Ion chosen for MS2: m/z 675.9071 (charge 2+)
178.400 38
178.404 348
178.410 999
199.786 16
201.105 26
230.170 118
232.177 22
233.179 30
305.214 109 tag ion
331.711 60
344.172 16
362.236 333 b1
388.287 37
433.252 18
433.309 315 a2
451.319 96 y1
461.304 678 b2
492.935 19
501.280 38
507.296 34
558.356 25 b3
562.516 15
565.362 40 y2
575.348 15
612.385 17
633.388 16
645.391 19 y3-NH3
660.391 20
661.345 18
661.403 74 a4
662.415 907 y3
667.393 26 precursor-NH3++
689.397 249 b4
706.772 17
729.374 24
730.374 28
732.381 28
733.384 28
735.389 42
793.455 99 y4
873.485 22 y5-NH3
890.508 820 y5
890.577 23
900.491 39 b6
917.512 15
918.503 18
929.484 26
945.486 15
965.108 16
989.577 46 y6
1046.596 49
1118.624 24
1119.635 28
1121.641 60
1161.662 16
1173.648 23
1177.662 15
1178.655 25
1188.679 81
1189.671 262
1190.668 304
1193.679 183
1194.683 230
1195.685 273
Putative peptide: [TMTpro]-GVPMPNK[TMTpro] - 0.99
Modifications: a TMTpro tag on the N-terminus and a TMTpro tag on K7 | Error: +0.7 ppm | Intensity explained: 51% | Protein match: Alpha-2-macroglobulin (A2M, Q7SIH1) | Location: 376-382 | Protein's organism: Bos taurus | Stretches of unproven order: none

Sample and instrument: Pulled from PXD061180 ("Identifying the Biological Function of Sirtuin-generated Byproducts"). Sampled organism(s): Homo sapiens. Protease used: trypsin. Instrument: Orbitrap Fusion Lumos; fragmentation: HCD.